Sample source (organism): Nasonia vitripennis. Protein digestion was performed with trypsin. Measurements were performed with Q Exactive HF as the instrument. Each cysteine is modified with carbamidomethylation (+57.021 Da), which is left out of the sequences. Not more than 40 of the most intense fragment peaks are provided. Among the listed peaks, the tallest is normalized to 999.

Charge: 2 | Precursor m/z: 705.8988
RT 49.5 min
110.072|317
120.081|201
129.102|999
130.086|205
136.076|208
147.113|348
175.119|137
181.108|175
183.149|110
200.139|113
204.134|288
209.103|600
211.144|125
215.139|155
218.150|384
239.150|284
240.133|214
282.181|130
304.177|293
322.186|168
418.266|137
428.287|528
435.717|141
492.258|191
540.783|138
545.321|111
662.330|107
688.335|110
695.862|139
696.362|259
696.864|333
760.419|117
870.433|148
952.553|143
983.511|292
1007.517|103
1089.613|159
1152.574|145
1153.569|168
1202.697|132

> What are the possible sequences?
1. HALHTYFLPLAK (confidence 99%)

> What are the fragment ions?
y1 at 147.113; y2 at 218.150; y4 at 428.287; y8 at 952.553; y9 at 1089.613; y10 at 1202.697; b2 at 209.103; b3 at 322.186; b7 at 870.433; b7++ at 435.717; b8 at 983.511; b8++ at 492.258; b9++ at 540.783; y1-H2O at 129.102; y1-NH3 at 130.086; y2-H2O at 200.139; b3-H2O at 304.177; a2 at 181.108; LP-CO internal at 183.149; LP internal at 211.144; PLA internal at 282.181; immonium H at 110.072; immonium F at 120.081; immonium Y at 136.076

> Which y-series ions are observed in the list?
y1, y2, y4, y8, y9 and y10.

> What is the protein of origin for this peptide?
Glycogen debranching enzyme (A0A7M7IZC2), residues 356 to 367 (not unique: other genes encoding it, 2).